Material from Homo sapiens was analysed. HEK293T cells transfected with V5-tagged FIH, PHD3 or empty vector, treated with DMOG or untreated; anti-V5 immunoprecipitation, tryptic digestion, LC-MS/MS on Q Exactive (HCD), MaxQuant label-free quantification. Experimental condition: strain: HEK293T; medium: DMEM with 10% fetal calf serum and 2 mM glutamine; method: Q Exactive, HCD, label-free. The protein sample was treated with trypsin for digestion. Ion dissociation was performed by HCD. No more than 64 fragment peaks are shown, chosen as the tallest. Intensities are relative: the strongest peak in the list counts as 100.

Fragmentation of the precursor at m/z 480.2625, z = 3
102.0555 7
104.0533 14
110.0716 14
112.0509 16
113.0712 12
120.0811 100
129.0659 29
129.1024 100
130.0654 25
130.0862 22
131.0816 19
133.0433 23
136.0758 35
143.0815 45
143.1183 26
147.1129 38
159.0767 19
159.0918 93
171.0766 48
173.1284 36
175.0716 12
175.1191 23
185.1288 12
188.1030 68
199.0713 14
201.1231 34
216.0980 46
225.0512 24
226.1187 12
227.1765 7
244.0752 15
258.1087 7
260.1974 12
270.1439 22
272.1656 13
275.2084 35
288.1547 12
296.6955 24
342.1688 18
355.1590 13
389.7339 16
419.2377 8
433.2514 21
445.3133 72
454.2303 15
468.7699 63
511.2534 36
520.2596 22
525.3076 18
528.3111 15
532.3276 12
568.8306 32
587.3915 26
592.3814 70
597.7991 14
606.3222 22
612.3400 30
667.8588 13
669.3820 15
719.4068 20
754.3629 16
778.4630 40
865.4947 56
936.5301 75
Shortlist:
1) NTSSIASWFGLKK	secure, 99%
PTMs: none | Mass error: +2.8 ppm | Share of listed intensity explained: 64% | From protein: Nck-associated protein 5-like (NCKAP5L, Q9HCH0) | Residues: 913-925 | Organism: Homo sapiens | Observed mass: 1437.766 Da | Order taken from the database: N1-T2, G10-L11
Identified fragments:
y1: 147.1129
y2: 275.2084
y4: 445.3133
y5: 592.3814
y5(2+): 296.6955
y6: 778.4630
y6(2+): 389.7339
y7: 865.4947
y7(2+): 433.2514
y8: 936.5301
y8(2+): 468.7699
y9(2+): 525.3076
y10(2+): 568.8306
y11(2+): 612.3400
b2: 216.0980
y1-H2O: 129.1024
y1-NH3: 130.0862
b2-NH3: 199.0713
a2: 188.1030
AS-CO internal: 131.0816
AS internal: 159.0767
SI-CO internal: 173.1284
SS internal: 175.0716
IA internal: 185.1288
SI internal: 201.1231
SSI-H2O internal: 270.1439
SSI internal: 288.1547
imm F: 120.0811
imm W: 159.0918